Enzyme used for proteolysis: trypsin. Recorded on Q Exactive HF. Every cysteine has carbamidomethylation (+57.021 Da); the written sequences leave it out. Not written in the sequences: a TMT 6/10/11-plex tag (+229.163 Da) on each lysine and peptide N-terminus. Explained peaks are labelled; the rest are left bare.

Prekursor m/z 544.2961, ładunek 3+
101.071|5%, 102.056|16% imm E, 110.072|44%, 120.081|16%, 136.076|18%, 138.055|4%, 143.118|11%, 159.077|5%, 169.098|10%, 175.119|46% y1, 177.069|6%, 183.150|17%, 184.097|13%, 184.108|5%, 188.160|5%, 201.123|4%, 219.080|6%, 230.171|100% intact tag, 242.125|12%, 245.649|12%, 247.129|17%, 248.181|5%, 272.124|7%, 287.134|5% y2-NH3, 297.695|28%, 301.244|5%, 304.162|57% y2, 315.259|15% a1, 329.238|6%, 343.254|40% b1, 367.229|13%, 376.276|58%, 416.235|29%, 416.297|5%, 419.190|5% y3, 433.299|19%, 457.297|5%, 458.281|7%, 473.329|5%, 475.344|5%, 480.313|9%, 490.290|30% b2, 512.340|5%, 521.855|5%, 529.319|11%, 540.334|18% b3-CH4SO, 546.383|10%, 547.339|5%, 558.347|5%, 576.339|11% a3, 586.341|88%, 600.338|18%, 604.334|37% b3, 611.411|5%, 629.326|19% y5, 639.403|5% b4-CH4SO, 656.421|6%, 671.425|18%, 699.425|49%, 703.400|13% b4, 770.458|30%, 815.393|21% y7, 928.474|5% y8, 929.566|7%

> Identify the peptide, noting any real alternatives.
IM[Oxidation]NVIGEPIDER (99%)